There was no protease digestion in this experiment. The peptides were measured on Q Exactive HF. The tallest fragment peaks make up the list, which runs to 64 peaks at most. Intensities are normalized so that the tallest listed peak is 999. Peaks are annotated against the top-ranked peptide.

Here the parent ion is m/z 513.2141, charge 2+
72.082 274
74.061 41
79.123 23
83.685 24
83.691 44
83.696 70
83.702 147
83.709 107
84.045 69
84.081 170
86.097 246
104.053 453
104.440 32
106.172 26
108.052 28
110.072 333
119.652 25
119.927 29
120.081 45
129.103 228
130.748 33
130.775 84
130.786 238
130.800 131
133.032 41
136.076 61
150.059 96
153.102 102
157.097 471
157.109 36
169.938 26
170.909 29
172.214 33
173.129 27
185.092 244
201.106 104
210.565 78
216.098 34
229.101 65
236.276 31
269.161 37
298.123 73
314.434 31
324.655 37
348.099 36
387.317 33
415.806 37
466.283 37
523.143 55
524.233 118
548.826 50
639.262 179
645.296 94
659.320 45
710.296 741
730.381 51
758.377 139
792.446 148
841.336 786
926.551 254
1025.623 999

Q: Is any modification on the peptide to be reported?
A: No, none to report.

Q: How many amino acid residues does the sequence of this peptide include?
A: The peptide is 9 residues long.

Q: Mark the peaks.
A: 104.053 = immonium M; 150.059 = y(1); 157.097 = a(2); 185.092 = b(2); 298.123 = b(3)-H2O; 524.233 = y(4); 639.262 = y(5); 710.296 = y(6); 841.336 = y(7)

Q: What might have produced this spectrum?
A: SPMADRSMM, probability 99%

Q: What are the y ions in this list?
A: y1, y4, y5, y6 and y7.

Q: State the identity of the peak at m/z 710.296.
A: m/z 710.296 is assigned as y(6), that is, the last 6 residues (ADRSMM), charge 1+.

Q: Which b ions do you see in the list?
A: b2.